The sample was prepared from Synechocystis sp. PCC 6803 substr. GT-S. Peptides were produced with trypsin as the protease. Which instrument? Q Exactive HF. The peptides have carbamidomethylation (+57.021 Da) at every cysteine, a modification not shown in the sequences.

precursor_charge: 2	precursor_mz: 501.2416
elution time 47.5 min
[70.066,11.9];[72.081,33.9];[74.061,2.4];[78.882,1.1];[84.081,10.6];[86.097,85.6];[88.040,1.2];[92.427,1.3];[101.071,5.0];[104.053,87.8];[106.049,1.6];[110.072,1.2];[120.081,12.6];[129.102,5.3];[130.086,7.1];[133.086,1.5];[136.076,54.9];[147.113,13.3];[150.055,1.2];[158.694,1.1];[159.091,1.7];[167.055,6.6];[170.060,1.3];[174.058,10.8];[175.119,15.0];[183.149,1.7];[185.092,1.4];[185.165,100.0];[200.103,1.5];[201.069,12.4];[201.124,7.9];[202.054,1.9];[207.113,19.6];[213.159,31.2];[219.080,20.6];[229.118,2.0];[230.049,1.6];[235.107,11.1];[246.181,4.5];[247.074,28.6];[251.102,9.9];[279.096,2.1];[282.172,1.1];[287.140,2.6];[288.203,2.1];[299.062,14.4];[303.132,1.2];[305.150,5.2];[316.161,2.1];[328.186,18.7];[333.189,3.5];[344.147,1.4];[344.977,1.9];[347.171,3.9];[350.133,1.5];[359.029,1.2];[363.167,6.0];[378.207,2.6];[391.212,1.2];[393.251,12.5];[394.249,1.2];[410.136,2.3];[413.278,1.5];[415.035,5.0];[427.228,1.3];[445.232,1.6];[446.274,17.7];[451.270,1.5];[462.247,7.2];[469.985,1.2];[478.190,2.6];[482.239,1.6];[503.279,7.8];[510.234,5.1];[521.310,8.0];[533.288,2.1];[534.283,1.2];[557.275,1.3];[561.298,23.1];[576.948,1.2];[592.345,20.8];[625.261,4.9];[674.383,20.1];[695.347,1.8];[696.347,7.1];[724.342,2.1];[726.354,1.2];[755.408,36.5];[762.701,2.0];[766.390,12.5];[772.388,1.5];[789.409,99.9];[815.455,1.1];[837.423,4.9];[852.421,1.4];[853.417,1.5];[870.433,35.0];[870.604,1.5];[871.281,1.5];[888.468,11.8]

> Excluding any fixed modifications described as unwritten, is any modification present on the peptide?
None.

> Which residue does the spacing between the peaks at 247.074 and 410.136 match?
Observed 163.062, residue mass 163.063, matched to tyrosine (Y).

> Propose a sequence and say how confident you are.
MDYAQFVK - secure

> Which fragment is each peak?
147.11 -> y1+, 246.18 -> y2+, 393.25 -> y3+, 521.31 -> y4+, 592.35 -> y5+, 755.41 -> y6+, 378.21 -> y6++, 870.43 -> y7+, 247.07 -> b2+, 410.14 -> b3+, 129.10 -> y1-H2O+, 130.09 -> y1-NH3+, 852.42 -> y7-H2O+, 853.42 -> y7-NH3+, 219.08 -> a2+, 347.17 -> internal AQF, 350.13 -> internal DYA, 363.17 -> internal YAQ, 478.19 -> internal DYAQ, 510.23 -> internal YAQF, 72.08 -> imm V, 84.08 -> imm K-NH3, 88.04 -> imm D, 101.07 -> imm Q, 104.05 -> imm M, 120.08 -> imm F, 136.08 -> imm Y

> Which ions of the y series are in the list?
y1, y2, y3, y4, y5, y6 and y7.

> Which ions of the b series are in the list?
b2 and b3.